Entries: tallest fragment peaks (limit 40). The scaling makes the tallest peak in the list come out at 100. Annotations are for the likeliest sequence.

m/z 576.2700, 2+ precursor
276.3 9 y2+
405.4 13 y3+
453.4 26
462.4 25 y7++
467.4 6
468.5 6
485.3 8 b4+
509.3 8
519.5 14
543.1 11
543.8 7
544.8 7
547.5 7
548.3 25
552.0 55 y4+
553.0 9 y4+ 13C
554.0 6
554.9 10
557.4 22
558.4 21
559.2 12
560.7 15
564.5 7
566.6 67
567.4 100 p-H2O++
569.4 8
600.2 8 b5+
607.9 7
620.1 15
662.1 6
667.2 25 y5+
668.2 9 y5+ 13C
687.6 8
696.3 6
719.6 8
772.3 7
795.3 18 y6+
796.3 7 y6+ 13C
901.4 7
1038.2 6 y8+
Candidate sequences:
#1 IDQQDFETR: 99%
PTMs: none
Formula: C48H74N14O19
Calculated monoisotopic mass: 1150.5255 Da
Mass error: -0.0 ppm
Share of listed intensity explained: 46%
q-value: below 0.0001
From protein: Alpha-mannosidase (BEMITA_LOCUS11666, A0A7S5LK38)
Location: 193-201
Taxon: Bemisia tabaci
Stretches of unproven order: T8-R9

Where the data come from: This sample is of Bemisia tabaci origin. The peptides result from digestion with trypsin. Note that the instrument was LTQ Orbitrap Velos. The fragment scans are low resolution (about ±0.5 m/z).